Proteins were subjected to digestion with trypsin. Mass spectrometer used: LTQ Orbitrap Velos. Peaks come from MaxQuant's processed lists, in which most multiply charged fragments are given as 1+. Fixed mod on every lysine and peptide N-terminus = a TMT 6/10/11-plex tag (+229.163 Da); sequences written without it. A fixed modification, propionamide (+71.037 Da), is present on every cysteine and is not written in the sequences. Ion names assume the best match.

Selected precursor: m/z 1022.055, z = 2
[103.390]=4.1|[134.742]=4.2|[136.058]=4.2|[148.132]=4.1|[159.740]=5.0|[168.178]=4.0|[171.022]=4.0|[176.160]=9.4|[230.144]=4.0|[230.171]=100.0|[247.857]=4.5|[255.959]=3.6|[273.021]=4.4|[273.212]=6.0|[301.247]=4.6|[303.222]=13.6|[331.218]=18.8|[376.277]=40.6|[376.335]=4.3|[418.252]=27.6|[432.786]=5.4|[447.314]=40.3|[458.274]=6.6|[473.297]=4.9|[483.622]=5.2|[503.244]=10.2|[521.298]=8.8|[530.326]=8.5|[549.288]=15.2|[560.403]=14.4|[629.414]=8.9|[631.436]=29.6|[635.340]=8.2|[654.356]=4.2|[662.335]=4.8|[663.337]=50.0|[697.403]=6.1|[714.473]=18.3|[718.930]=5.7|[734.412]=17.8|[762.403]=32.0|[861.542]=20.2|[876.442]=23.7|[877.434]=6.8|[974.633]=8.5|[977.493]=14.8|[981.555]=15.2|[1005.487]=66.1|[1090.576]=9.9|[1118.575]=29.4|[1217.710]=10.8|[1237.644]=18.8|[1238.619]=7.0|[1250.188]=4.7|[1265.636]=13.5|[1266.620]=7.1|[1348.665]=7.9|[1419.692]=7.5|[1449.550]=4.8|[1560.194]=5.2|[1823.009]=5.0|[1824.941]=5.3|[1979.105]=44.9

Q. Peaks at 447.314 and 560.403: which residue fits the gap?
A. Taking the difference yields 113.089, in agreement with leucine or isoleucine (L/I), residue mass 113.084.

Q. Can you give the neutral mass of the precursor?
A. The calculation (m/z − 1.00728) × 2 returns 2042.095 Da.

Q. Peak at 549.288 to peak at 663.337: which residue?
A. The residue mass of asparagine (N) is 114.043, which matches the gap of 114.049.

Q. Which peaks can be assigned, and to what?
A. {"intact tag": 230.171, "a1": 303.222, "b1": 331.218, "y1": 376.277, "b2": 418.252, "y2": 447.314, "a3": 521.298, "b3": 549.288, "y3": 560.403, "y4": 631.436, "a4": 635.340, "b4": 663.337, "y5-64": 714.473, "a5": 734.412, "b5": 762.403, "y6-64": 861.542, "b6": 876.442, "a7": 977.493, "b7": 1005.487, "a8": 1090.576, "b8": 1118.575, "y9-64": 1217.710, "a9": 1237.644, "b9": 1265.636}

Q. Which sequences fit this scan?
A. TSMNVNEIFM[+15.9949]AIAK
Probability: 0.99

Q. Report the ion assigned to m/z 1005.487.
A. The peak at m/z 1005.487 belongs to b7, i.e. the first 7 residues (TSMNVNE), charge 1+.

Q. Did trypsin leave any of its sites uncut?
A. Count: 0.